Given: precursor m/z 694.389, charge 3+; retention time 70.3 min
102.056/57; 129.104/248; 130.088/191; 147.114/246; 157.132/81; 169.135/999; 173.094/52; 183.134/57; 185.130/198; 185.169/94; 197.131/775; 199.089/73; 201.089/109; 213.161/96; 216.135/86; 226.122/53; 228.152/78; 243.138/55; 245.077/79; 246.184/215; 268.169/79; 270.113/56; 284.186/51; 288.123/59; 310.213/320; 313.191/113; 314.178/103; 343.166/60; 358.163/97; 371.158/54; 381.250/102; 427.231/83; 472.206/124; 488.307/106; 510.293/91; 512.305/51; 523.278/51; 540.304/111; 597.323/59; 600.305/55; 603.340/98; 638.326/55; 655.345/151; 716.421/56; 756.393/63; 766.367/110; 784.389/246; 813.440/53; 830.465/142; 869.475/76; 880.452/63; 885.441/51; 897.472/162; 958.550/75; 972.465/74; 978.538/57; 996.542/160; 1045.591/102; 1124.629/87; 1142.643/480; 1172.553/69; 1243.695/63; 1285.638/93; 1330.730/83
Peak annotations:
- 147.114: y1 +K
- 246.184: y2 +V
- 488.307: y4 +EI
- 603.340: y5 +D
- 716.421: y6 +I
- 830.465: y7 +N
- 958.550: y8 +K
- 1045.591: y9 +S
- 1142.643: y10 +P
- 1243.695: y11 +T
- 1330.730: y12 +S
- 129.104: y1-H2O
- 130.088: y1-NH3
- 813.440: y7-NH3
- 1124.629: y10-H2O
- 310.213: int LPV
- 313.191: int PSK
- 358.163: int IDE
- 381.250: int PVLA
- 427.231: int PSKN
- 472.206: int NIDE
- 510.293: int PVLAE
- 597.323: int PVLAES
- 655.345: int PSKNID
- 102.056: Imm-E
Suggested sequence: AGLPVLAESTPSKNIDEIVK
Match probability: 98%
Modifications: none; Formula: C92H157N23O31; Matched intensity: 41%; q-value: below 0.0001; From protein: Pyruvate carboxylase (Cgl0689, H7C7K2); Protein positions: 137-156; Protein's organism: Corynebacterium glutamicum; Measured neutral mass: 2080.145 Da; Order not shown by the fragments: A1-E8, E17-I18

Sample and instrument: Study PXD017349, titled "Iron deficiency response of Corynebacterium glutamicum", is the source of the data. The analysed material came from Corynebacterium glutamicum ATCC 13032. Cells disrupted by bead beating; soluble proteins digested in solution with trypsin; ultrafiltered through a 10 kDa filter; nanoLC-MS/MS shotgun (DDA) and SWATH-MS on a TripleTOF 6600. Experimental condition: strain: ATCC 13032; genotype: wild type; material: cells; medium: glucose minimal medium; time: late exponential phase; treatment: regular iron; dose: 36 µM iron. The sample was digested using trypsin. The mass spectrometer was TripleTOF 6600.